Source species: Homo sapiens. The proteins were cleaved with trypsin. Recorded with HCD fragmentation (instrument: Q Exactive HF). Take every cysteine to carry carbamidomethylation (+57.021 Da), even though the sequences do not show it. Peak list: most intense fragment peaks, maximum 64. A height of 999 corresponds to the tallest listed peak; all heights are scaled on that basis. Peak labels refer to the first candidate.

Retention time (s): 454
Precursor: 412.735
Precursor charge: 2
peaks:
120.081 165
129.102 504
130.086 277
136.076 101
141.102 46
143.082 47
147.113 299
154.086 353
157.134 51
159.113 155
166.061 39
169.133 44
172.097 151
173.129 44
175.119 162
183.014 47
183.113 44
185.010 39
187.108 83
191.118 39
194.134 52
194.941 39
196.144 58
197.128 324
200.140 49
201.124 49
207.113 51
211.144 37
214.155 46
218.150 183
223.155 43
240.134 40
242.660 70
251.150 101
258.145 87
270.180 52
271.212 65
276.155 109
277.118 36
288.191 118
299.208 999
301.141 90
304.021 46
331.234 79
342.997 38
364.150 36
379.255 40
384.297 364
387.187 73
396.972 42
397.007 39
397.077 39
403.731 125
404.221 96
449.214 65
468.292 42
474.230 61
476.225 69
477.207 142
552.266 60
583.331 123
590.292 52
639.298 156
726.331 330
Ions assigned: y1 147.11, y2 218.15, y3 331.23, y4 468.29, y1-H2O 129.10, y1-NH3 130.09, y2-H2O 200.14, y2-NH3 201.12, b4-H2O 476.23, b4-NH3 477.21, b5-NH3 590.29, prec-H2O(2+) 403.73, prec-NH3(2+) 404.22
Best candidate: QDIHLAK
Posterior probability: 0.98
Modifications: none
Monoisotopic mass: 823.4552 Da
Intensity explained: 26%
Bond coverage: 4 of 6
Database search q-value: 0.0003
Neutral mass: 823.455 Da